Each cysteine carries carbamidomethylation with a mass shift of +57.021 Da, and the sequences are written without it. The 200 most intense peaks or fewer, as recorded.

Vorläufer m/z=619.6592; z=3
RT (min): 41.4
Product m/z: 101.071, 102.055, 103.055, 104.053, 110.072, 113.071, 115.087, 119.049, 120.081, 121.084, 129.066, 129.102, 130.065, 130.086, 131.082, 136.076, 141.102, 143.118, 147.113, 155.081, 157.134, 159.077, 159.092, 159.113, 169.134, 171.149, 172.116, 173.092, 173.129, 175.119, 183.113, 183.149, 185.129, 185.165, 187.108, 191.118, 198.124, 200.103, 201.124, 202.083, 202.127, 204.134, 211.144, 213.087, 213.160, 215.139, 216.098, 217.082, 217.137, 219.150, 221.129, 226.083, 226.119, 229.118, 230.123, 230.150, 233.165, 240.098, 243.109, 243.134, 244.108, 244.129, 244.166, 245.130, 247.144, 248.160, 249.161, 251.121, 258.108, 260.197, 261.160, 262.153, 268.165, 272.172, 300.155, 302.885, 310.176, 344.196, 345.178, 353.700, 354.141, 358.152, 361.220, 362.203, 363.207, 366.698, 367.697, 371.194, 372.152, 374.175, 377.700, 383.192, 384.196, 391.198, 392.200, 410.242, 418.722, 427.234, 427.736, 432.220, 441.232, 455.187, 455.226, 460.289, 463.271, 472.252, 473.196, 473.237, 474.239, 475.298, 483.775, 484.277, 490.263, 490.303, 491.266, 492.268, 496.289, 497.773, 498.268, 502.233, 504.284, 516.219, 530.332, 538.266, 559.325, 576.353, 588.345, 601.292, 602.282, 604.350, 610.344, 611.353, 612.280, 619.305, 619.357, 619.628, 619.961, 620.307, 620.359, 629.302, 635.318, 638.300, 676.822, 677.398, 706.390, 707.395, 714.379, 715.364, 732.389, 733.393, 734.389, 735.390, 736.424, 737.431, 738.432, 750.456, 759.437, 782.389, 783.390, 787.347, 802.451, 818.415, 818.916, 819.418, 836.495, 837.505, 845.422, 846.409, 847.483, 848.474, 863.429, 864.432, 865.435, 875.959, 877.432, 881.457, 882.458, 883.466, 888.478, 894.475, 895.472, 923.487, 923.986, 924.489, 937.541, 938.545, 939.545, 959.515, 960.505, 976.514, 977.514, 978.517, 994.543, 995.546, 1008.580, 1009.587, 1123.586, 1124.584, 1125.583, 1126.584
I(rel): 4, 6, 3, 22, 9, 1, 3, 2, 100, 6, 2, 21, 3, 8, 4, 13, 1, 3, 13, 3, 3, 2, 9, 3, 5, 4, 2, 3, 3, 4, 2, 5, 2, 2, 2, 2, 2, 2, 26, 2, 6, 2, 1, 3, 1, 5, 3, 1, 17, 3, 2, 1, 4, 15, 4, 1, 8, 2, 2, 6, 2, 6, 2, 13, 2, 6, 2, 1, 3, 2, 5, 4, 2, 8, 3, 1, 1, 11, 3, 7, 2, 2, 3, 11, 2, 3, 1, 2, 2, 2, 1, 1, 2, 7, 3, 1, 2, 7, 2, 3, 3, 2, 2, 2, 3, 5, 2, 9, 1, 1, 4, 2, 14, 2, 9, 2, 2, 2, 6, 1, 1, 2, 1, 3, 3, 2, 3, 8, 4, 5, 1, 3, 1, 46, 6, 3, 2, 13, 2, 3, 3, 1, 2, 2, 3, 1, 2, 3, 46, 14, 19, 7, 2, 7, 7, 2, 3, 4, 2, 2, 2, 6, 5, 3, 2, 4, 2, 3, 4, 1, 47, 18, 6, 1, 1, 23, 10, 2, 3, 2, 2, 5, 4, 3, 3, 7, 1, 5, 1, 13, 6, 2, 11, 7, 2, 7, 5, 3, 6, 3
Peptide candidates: {"FN(+0.98)KPFVFLMIEQNTK": "99%"}
Modifications: deamidation on N2; Monoisotopic mass: 1855.9542 Da; From protein: Alpha-1-antitrypsin (SERPINA1, P01009); Protein positions: 390-404; Observed mass: 1855.956 Da
Matched peaks: 120.081 is imm F; 863.429 is y7; 732.389 is y6; 881.457 is b7; 104.053 is imm M; 129.102 is y1-H2O; 734.389 is b6; 864.432 is y7 isotope; 733.393 is y6 isotope; 490.263 is y4; 147.113 is y1; 245.130 is PF internal; 976.514 is y8; 362.203 is y3; 344.196 is y3-H2O; 994.543 is b8; 882.458 is b7 isotope; 473.237 is y4-NH3; 491.266 is PFVF internal; 601.292 is y5-H2O; 130.086 is y1-NH3; 233.165 is FL-CO internal; 735.390 is PFVFLM internal; 995.546 is b8 isotope; 391.198 is b3; 102.055 is imm E; 244.129 is N(+0.98)K internal; 243.134 is IE internal; 865.435 is y7 2nd isotope; 1125.583 is b9; 121.084 is imm F isotope; 248.160 is y2; 977.514 is y8 isotope; 472.252 is y4-H2O; 604.350 is PFVFL internal; 215.139 is IE-CO internal; 261.160 is FL internal; 1123.586 is y9; 602.282 is y5-NH3; 101.071 is imm Q; 392.200 is FLM internal; 1126.584 is b9 isotope; 173.092 is y3-NH3++; 846.409 is y7-NH3; 635.318 is b5; 366.698 is y6++; 715.364 is y6-NH3; 1124.584 is y9 isotope; 706.390 is a6; 219.150 is FV-CO internal; 258.108 is EQ internal; 216.098 is NT internal; 441.232 is b7++; 432.220 is y7++; 345.178 is y3-NH3; 497.773 is b8++; 243.109 is QN internal; 374.175 is b3-NH3; 492.268 is PFVF internal isotope; 978.517 is y8 2nd isotope; 363.207 is y3 isotope; 845.422 is y7-H2O; 354.141 is EQN-H2O internal; 883.466 is b7 2nd isotope; 240.098 is EQ-H2O internal; 249.161 is y2 isotope; 247.144 is FV internal; 371.194 is IEQ internal; 714.379 is y6-H2O; 372.152 is EQN internal; 473.196 is EQNT internal; 474.239 is y4-NH3 isotope; 502.233 is MIEQ internal; 707.395 is a6 isotope; 230.150 is y2-H2O

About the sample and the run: The sample derives from Homo sapiens. The sample: material: blood plasma; clinical group: obesity; extract: undepleted plasma digest. Enzyme: trypsin. MS/MS fragmentation: HCD.